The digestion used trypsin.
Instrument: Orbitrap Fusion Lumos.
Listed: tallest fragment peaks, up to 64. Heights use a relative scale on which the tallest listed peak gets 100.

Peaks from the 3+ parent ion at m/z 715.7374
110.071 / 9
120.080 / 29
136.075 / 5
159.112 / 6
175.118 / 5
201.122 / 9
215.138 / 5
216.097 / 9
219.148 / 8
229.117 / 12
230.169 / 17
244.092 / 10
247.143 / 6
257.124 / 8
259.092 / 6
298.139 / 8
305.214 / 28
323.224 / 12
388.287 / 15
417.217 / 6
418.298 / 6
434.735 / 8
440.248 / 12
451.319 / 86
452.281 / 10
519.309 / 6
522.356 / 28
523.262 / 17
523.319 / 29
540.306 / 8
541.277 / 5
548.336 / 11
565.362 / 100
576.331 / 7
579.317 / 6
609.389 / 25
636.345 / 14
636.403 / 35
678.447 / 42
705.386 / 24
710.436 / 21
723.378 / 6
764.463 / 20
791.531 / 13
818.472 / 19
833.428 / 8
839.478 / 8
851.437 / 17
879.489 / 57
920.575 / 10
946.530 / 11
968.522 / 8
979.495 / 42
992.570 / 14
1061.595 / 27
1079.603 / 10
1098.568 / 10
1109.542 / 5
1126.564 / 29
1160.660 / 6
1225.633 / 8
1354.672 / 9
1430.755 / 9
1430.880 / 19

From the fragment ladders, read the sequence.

In neutral form, the 3+ precursor at m/z 715.7374 has a mass of 2144.190 Da.

Starting from water plus a proton (19.018), the y series reads from the C-terminus:
y1 451.319: +432.301 = K(+304.21)
y2 565.362: +114.043 = N
y3 678.447: +113.085 = L/I
y4 791.531: +113.084 = L/I
y5 920.575: +129.044 = E
Last y ion to MH+: 1224.62 = unidentified residues

The b series is read from the N-terminus and starts from a proton (1.007):
b ion 523.262: +522.255 = unidentified residues
b ion 636.345: +113.083 = L/I
b ion 723.378: +87.033 = S
b ion 851.437: +128.059 = Q
b ion 979.495: +128.058 = Q
b ion 1126.564: +147.069 = F
b ion 1225.633: +99.069 = V
b ion 1354.672: +129.039 = E

Sequence with mass gaps: {522.255}LSQQFVELLNK(+304.21). Leu and Ile weigh the same, so both are written L.

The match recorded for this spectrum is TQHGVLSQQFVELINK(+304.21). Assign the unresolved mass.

522.255: TQHGV, 522.255 by calculation
The peptide's calculated mass is 2144.191 Da.

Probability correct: 99%
Ions assigned: 110.07 [imm H]; 120.08 [imm F]; 201.12 [internal LS]; 216.10 [internal SQ]; 219.15 [internal FV-28]; 229.12 [internal VE]; 247.14 [internal FV]; 257.12 [internal QQ]; 305.21 [tag ion]; 417.22 [b8-18^2]; 451.32 [y1]; 452.28 [y5-17^2]; 523.26 [b5]; 548.34 [y2-17]; 565.36 [y2]; 636.35 [b6]; 678.45 [y3]; 723.38 [b7]; 791.53 [y4]; 833.43 [b8-18]; 851.44 [b8]; 920.58 [y5]; 979.50 [b9]; 1098.57 [a10]; 1109.54 [b10-17]; 1126.56 [b10]; 1225.63 [b11]; 1354.67 [b12]